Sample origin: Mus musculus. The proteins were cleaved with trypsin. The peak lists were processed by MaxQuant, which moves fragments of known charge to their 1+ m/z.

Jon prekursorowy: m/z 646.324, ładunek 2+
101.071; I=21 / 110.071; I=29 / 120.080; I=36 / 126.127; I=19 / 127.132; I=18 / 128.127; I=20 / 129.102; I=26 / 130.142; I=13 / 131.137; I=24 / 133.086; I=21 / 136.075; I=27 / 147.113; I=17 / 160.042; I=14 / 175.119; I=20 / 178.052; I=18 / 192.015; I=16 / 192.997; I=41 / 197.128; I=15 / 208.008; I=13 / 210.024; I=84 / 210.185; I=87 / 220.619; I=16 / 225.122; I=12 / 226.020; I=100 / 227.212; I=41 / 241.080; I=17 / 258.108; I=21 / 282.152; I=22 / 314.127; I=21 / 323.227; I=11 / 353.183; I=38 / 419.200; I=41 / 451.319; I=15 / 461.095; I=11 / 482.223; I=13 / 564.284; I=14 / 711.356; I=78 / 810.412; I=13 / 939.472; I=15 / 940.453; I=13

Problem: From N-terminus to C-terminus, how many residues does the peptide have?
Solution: It contains 10 residues.

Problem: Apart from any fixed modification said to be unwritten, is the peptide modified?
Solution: Yes. Modification list: cyclisation to pyroglutamate on the N-terminus.

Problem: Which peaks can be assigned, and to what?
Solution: y1 = 175.119 | y4 = 564.284 | y5 = 711.356 | y6 = 810.412 | y7 = 939.472 | b2 = 225.122 | b3 = 353.183 | b4 = 482.223 | a2 = 197.128 | imm(Q) = 101.071 | imm(F) = 120.080

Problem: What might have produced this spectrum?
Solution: (pyro)-QIQEVFNQFR
Certainty: 0.99
Close rivals: none

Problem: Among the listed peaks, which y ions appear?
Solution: y1, y4, y5, y6 and y7.

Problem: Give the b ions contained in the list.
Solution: b2, b3 and b4.

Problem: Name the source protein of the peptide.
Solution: Kinesin-like protein KIF9 (Kif9, Q9WV04), residues 417 to 426.